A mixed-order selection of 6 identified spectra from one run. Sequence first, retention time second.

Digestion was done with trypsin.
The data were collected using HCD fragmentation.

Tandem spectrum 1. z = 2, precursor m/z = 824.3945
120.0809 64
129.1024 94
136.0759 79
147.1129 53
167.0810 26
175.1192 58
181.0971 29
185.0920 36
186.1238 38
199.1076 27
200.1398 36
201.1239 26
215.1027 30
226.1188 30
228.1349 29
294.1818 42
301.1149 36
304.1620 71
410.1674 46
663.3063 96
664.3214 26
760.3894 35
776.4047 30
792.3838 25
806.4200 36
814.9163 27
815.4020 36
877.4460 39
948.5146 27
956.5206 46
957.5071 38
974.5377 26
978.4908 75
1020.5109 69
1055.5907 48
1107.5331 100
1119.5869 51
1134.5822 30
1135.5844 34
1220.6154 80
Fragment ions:
* 175.1192 = y(1) +R
* 304.1620 = y(2) +E
* 663.3063 = y(5) +PFD
* 877.4460 = y(7) +TL
* 978.4908 = y(8) +T
* 1107.5331 = y(9) +E
* 1220.6154 = y(10) +L
* 410.1674 = b(5)-H2O
* 120.0809 = imm F
Peptide call: DGPSALETTLPFDER
Confidence: 0.99
Recorded at 62.9 min

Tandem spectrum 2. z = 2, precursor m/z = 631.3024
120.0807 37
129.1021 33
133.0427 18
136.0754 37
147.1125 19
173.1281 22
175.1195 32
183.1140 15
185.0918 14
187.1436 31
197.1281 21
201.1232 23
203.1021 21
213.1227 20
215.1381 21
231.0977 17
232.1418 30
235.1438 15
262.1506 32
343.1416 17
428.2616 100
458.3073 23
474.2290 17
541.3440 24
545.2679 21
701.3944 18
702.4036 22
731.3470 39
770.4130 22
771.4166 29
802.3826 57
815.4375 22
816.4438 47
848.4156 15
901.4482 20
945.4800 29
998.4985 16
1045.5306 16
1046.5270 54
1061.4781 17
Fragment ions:
* 175.1195 = y(1) +R
* 262.1506 = y(2) +S
* 474.2290 = y(4) +PD
* 545.2679 = y(5) +A
* 731.3470 = y(6) +W
* 802.3826 = y(7) +A
* 901.4482 = y(8) +V
* 1061.4781 = y(9) +C[+57.0215]
* 201.1232 = b(2) +VT
* 183.1140 = b(2)-H2O
* 343.1416 = b(3)-H2O
* 173.1281 = a(2)
* 133.0427 = imm C(cam)
Peptide call: VTC[+57.0215]VAWAPDSR
Confidence: 0.99
Recorded at 45.3 min

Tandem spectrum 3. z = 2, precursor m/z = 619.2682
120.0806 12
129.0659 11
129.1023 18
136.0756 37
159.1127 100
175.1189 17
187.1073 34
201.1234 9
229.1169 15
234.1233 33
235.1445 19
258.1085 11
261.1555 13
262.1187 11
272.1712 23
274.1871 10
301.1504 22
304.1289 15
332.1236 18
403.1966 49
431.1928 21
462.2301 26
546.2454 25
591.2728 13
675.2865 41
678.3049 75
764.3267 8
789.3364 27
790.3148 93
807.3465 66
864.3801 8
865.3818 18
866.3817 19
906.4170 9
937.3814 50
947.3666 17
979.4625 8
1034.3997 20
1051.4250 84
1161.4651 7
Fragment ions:
* 261.1555 = y(2) +NK
* 462.2301 = y(4) +SN
* 591.2728 = y(5) +E
* 678.3049 = y(6) +S
* 807.3465 = y(7) +E
* 906.4170 = y(8) +V
* 332.1236 = b(3) +[-17.0265]-QGY
* 431.1928 = b(4) +V
* 129.1023 = y(1)-H2O
* 789.3364 = y(7)-H2O
* 790.3148 = y(7)-NH3
* 304.1289 = a(3)
* 403.1966 = a(4)
* 136.0756 = imm Y
Peptide call: [-17.0265]-QGYVESESNNK
Confidence: 0.99
Recorded at 15.2 min

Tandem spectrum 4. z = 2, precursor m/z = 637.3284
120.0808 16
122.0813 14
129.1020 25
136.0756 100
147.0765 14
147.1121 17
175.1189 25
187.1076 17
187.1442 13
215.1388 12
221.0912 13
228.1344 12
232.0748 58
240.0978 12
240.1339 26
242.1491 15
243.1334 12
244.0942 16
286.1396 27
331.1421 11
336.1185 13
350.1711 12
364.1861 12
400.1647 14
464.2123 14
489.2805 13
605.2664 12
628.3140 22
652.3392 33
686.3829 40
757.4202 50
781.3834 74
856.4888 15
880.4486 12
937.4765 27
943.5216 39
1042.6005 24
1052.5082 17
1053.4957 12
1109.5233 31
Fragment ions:
* 147.1121 = y(1) +K
* 686.3829 = y(7)
* 757.4202 = y(8) +A
* 856.4888 = y(9) +V
* 943.5216 = y(10) +S
* 232.0748 = b(2) +AC[+57.0215]
* 331.1421 = b(3) +V
* 129.1020 = y(1)-H2O
* 187.1076 = y(2)-NH3
* 400.1647 = b(4)-H2O
* 1053.4957 = b(11)-NH3
* 228.1344 = internal VAG
Peptide call: AC[+57.0215]VSVAGPTQVGK
Confidence: 0.90
Recorded at 31.6 min

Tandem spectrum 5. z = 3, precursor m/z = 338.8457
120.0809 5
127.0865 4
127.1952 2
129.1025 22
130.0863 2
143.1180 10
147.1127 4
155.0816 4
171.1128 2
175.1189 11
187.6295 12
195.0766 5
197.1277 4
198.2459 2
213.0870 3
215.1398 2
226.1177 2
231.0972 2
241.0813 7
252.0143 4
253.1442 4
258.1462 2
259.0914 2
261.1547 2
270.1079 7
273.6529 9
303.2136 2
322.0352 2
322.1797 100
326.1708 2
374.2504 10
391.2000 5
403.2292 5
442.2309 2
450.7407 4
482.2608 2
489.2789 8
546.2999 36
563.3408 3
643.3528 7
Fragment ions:
* 175.1189 = y(1) +R
* 303.2136 = y(2) +K
* 374.2504 = y(3) +A
* 187.6295 = y(3)²⁺
* 489.2789 = y(4) +D
* 546.2999 = y(5) +G
* 273.6529 = y(5)²⁺
* 643.3528 = y(6) +P
* 322.1797 = y(6)²⁺
* 259.0914 = b(2) +EE
* 241.0813 = b(2)-H2O
* 231.0972 = a(2)
* 127.0865 = internal PG-CO
* 155.0816 = internal PG
* 270.1079 = internal PGD
Peptide call: EEIPGDAKR
Confidence: 0.99
Recorded at 4.2 min

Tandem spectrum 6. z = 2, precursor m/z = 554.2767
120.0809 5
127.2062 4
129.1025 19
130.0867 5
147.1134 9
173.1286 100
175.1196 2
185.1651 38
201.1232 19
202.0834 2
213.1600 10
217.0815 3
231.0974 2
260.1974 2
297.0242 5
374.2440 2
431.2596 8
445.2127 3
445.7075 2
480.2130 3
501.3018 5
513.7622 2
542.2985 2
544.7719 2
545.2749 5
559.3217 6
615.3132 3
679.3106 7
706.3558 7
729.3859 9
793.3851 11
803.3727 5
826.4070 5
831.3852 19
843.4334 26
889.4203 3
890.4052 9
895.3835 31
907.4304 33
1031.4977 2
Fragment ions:
* 147.1134 = y(1) +K
* 260.1974 = y(2) +L
* 374.2440 = y(3) +N
* 431.2596 = y(4) +G
* 559.3217 = y(5) +Q
* 706.3558 = y(6) +M[+15.9949]
* 793.3851 = y(7) +S
* 907.4304 = y(8) +N
* 201.1232 = b(2) +SI
* 129.1025 = y(1)-H2O
* 130.0867 = y(1)-NH3
* 542.2985 = y(5)-NH3
* 729.3859 = y(7)-CH4SO
* 843.4334 = y(8)-CH4SO
* 889.4203 = y(8)-H2O
* 890.4052 = y(8)-NH3
* 445.2127 = y(8)-H2O²⁺
* 445.7075 = y(8)-NH3²⁺
* 173.1286 = a(2)
* 545.2749 = p-H2O²⁺
* 202.0834 = internal NS
Peptide call: SINSM[+15.9949]QGNLK
Confidence: 0.99
Recorded at 5.8 min